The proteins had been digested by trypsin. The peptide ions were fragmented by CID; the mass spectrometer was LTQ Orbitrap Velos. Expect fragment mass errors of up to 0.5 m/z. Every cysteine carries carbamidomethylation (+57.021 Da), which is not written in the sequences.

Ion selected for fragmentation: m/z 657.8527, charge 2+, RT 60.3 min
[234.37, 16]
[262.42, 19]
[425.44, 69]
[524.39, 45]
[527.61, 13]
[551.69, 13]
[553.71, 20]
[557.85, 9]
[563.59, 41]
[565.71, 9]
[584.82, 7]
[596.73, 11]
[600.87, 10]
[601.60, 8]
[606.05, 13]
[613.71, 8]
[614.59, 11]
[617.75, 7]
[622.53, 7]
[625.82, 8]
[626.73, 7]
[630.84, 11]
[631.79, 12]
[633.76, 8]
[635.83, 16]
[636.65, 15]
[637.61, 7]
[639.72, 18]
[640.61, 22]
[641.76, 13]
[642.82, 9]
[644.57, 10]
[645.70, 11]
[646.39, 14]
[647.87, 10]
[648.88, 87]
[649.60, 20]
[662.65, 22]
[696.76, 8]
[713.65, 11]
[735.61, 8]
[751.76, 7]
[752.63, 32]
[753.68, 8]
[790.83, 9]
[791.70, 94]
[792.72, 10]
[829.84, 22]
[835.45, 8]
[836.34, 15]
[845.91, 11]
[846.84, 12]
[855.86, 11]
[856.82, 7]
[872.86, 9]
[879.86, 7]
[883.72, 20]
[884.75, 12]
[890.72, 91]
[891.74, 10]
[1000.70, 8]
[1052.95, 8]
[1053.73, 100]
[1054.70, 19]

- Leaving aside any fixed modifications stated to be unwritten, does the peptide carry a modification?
  Yes, the peptide has a heavy SILAC label on K11.

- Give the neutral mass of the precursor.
  1313.691 Da, found by subtracting 1.00728 from the m/z and multiplying the difference by 2.

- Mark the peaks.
  563.59 (y5) | 662.65 (y6) | 791.70 (y7) | 890.72 (y8) | 1053.73 (y9) | 527.61 (y9++) | 262.42 (b2) | 425.44 (b3) | 524.39 (b4) | 752.63 (b6) | 735.61 (b6-NH3) | 234.37 (a2) | 648.88 (p-H2O++) | 753.68 (b6 iso1) | 792.72 (y7 iso1) | 891.74 (y8 iso1) | 1054.70 (y9 iso1)

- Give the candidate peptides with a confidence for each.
  NFYVEVPELAK(+6) (0.98)

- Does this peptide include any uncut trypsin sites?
  No.

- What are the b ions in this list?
  b2, b3, b4 and b6.

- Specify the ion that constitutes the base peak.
  At m/z 1053.73 the ion is y9, which denotes the last 9 residues (YVEVPELAK), charge 1+.